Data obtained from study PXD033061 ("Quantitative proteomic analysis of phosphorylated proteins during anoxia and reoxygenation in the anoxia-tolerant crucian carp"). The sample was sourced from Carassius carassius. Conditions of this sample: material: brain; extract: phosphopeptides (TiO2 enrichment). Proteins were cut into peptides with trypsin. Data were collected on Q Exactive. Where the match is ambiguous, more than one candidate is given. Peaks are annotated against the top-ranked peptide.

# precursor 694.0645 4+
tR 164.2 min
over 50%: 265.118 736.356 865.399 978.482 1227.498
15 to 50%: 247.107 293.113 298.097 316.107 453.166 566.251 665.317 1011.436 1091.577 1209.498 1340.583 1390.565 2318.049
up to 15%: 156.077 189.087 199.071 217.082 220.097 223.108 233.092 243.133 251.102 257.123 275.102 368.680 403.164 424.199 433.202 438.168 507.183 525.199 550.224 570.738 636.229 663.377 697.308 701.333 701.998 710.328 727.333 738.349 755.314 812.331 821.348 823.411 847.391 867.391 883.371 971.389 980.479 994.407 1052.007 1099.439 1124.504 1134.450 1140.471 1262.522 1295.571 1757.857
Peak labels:
| m/z | ion |
|---|---|
| 156.077 | y1 |
| 316.107 | y2 |
| 453.166 | y3 |
| 566.251 | y4 |
| 665.317 | y5 |
| 736.356 | y6 |
| 368.680 | y6 2+ |
| 865.399 | y7 |
| 433.202 | y7 2+ |
| 978.482 | y8 |
| 1757.857 | y14 |
| 701.333 | y18 3+ |
| 2318.049 | y20 |
| 293.113 | b2 |
| 298.097 | y2-H2O |
| 847.391 | y7-H2O |
| 424.199 | y7-H2O 2+ |
| 275.102 | b2-H2O |
| 438.168 | b3-H2O |
| 525.199 | b4-H2O |
| 265.118 | a2 |
| 189.087 | int SE-CO |
| 199.071 | int SE-H2O |
| 217.082 | int SE |
| 223.108 | int YS-CO |
| 233.092 | int YS-H2O |
| 243.133 | int LE |
| 251.102 | int YS |
| 257.123 | int QQ |
Top candidate: EYYSEADASHC(cam)IQQILEAVLHC(cam)H
Estimated confidence: firm, 99%
Elemental formula: C119H177N33O40S2; Error: +0.6 ppm; Matched intensity: 60%; Cleavages seen: 12 of 22; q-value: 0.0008; Cleavage: one end was not made by the enzyme; Order not shown by the fragments: E1-Y2, S4-E5, A6-S9, H10-I15